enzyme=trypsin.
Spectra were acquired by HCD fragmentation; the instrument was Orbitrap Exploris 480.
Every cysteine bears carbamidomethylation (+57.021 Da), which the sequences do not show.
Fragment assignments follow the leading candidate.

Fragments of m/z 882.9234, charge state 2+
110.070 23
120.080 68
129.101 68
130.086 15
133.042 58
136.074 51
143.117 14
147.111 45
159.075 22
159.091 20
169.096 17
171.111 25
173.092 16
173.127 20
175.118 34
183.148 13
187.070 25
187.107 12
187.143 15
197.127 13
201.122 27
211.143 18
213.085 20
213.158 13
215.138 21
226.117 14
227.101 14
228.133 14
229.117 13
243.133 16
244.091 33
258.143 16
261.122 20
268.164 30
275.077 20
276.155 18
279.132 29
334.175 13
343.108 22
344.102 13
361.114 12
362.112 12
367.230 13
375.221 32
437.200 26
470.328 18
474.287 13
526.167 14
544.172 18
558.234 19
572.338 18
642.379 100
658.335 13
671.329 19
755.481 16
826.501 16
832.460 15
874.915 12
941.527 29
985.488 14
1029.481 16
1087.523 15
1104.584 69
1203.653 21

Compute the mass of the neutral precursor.
The expression (m/z − 1.00728) × 2 evaluates to 1763.832 Da.

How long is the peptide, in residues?
Its length is 16 residues.

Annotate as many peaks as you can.
y1-H2O at 129.101; y1-NH3 at 130.086; immonium C(cam) at 133.042; immonium Y at 136.074; y1 at 147.111; a2 at 173.092; y2-H2O at 258.143; internal PAV at 268.164; y2 at 276.155; b3-H2O at 343.108; internal CNS-H2O at 344.102; b3 at 361.114; internal CNS at 362.112; internal PAVV at 367.230; y3 at 375.221; y4 at 474.287; b5-H2O at 544.172; y6 at 642.379; y8 at 826.501; y9 at 941.527; y10 at 1104.584; y11 at 1203.653

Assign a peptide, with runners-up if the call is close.
1) EACNSVYDALPAVVEK 99%

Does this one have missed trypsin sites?
No, none.

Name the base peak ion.
Peak at m/z 642.379, assigned y6: the last 6 residues (PAVVEK), charge 1+.

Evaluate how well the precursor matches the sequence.
The computed m/z is 882.9273; the error is therefore -4.4 ppm.

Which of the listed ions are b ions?
b3.